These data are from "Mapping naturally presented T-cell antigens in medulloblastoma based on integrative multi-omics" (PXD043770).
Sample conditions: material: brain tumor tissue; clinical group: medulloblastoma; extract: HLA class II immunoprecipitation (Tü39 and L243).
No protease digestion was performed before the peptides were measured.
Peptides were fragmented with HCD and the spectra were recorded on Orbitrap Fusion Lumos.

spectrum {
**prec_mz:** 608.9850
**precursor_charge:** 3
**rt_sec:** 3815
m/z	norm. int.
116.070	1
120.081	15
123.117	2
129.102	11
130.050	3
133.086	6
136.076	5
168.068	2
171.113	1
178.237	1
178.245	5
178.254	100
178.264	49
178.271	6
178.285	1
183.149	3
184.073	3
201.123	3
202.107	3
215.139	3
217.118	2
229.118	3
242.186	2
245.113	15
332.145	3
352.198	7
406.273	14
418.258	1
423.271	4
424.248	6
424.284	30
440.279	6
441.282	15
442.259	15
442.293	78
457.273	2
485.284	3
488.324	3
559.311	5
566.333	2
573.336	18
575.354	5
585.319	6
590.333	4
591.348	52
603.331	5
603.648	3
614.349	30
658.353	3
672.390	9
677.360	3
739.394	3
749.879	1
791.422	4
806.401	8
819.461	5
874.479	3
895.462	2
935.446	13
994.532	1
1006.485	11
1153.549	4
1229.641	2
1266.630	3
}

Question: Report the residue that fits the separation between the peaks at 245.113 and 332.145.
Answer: The separation is 87.032, consistent with serine (S) at residue mass 87.032.

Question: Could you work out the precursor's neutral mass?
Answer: Neutral mass: 1823.933 Da; formula: (m/z − 1.00728) × 3.

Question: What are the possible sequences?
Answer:
1. TIHPLDEEAFLKVSPE	high, 99%

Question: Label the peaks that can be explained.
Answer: 120.08 is imm F, 130.05 is y1-H2O, 215.14 is b2, 245.11 is y2, 332.15 is y3, 352.20 is b3, 559.31 is y5, 672.39 is y6, 677.36 is b6, 806.40 is b7, 819.46 is y7, 935.45 is b8, 1006.49 is b9, 1153.55 is b10, 1266.63 is b11

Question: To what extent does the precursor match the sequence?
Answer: The deviation from the calculated m/z of 608.9841 is +1.4 ppm.

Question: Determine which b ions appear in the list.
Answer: b2, b3, b6, b7, b8, b9, b10 and b11.

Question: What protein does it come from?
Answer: Interleukin-10 receptor subunit alpha (IL10RA, Q13651), residues 292 to 307.